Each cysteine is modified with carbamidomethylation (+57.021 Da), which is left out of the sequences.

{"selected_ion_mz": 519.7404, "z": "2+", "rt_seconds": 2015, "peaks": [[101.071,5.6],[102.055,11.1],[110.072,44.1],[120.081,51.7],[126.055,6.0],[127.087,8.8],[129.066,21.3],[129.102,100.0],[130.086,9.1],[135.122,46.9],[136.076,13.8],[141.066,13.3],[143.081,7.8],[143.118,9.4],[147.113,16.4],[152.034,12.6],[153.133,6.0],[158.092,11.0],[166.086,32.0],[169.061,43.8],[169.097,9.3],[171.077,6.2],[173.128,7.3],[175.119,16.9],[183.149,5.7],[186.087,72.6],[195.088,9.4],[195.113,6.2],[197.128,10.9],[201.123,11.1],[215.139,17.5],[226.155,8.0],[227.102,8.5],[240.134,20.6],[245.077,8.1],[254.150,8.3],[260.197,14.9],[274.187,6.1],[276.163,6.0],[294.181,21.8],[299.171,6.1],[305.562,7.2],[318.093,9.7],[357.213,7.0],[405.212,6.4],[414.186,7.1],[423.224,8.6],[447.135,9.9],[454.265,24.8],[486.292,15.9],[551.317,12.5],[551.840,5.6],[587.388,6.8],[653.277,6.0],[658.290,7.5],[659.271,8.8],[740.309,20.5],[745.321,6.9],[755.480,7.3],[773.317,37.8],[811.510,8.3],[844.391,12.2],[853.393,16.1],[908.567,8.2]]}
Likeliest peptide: GQLSDDEKF (0.99)
Monoisotopic mass: 1037.4666 Da
Precursor error: -0.3 ppm
Intensity explained: 33%
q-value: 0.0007
From protein: Myosin-11 (Myh11, O08638)
Residues: 5-13
Measured neutral mass: 1037.466 Da
Peak assignments:
Q immonium	101.071
E immonium	102.055
F immonium	120.081
a2	158.092
y1	166.086
b2-NH3	169.061
b2	186.087
y2	294.181
b3	299.171
internal SDD	318.093
y3-H2O	405.212
y3	423.224
internal SDDE	447.135
y5	653.277
y6	740.309
y7	853.393

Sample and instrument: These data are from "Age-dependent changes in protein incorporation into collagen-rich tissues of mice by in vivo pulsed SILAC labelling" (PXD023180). Taxonomy: Mus musculus. Male mice were fed a heavy-lysine SILAC diet for 3-week pulses at different ages (weaning to 7 weeks, with or without a 3-week light chase; 12–15 weeks; 42–45 weeks). The study measured new protein incorporation into cartilage, bone, skin and plasma to follow proteome turnover during skeletal growth and ageing. Conditions of this sample: treatment: pulsed SILAC heavy lysine diet. Digested with trypsin. These are HCD spectra.